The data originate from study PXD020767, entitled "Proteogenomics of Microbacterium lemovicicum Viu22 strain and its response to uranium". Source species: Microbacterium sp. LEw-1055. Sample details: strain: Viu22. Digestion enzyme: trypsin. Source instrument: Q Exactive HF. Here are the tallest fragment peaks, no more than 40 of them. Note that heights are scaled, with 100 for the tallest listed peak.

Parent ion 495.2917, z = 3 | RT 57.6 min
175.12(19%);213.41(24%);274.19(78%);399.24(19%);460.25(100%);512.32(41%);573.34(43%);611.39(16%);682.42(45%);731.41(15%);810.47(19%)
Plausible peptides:
1. IREIVAAGTLGEVR, confident, 99%
Mods: none
Chemical formula: C64H114N20O20
Monoisotopic mass: 1482.8518 Da
Explained intensity: 94%
Bonds covered: 10 of 13
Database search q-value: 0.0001
Matched peaks:
175.12	y_1
274.19	y_2
399.24	b_3
460.25	y_4
512.32	b_4
573.34	y_5
611.39	b_5
682.42	b_6
731.41	y_7
810.47	b_8